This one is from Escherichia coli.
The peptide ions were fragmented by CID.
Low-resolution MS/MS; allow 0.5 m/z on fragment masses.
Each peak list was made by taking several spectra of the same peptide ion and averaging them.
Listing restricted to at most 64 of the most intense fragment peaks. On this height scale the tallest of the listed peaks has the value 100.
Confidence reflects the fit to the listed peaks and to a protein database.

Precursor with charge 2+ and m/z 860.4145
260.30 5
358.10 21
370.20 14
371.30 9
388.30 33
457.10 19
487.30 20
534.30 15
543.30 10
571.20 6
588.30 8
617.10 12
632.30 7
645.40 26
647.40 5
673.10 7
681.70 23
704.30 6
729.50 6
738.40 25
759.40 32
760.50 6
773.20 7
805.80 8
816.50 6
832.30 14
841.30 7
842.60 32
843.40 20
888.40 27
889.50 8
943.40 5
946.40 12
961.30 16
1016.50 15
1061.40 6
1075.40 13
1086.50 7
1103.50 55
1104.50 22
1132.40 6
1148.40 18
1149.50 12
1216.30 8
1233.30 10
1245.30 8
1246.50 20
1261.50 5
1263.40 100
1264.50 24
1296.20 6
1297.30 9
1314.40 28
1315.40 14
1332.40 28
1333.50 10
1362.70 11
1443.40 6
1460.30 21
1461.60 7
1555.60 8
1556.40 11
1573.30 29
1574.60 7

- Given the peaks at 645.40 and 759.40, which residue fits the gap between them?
  Gap 114.00: asparagine (N), residue mass 114.04.

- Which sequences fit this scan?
  DELVC[+57.0215]SQENGTVQIK
Probability correct: 99%

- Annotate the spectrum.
  260.30 [y2+]; 388.30 [y3+]; 487.30 [y4+]; 588.30 [y5+]; 645.40 [y6+]; 759.40 [y7+]; 888.40 [y8+]; 1016.50 [y9+]; 1103.50 [y10+]; 1263.40 [y11+]; 632.30 [y11++]; 1362.70 [y12+]; 681.70 [y12++]; 738.40 [y13++]; 358.10 [b3+]; 457.10 [b4+]; 617.10 [b5+]; 704.30 [b6+]; 832.30 [b7+]; 961.30 [b8+]; 1075.40 [b9+]; 1132.40 [b10+]; 1233.30 [b11+]; 1332.40 [b12+]; 370.20 [y3-H2O+]; 571.20 [y5-NH3+]; 1086.50 [y10-NH3+]; 543.30 [y10-H2O++]; 1246.50 [y11-NH3+]; 729.50 [y13-H2O++]; 943.40 [b8-H2O+]; 1314.40 [b12-H2O+]; 1443.40 [b13-NH3+]; 1555.60 [b14-H2O+]; 760.50 [y7+ isotope]; 889.50 [y8+ isotope]; 1104.50 [y10+ isotope]; 1264.50 [y11+ isotope]; 1315.40 [b12-H2O+ isotope]; 1333.50 [b12+ isotope]

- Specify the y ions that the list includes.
  y2, y3, y4, y5, y6, y7, y8, y9, y10, y11, y12 and y13.

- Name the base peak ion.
  The ion y11+ gives the peak at m/z 1263.40; it corresponds to the last 11 residues (CSQENGTVQIK), charge 1+.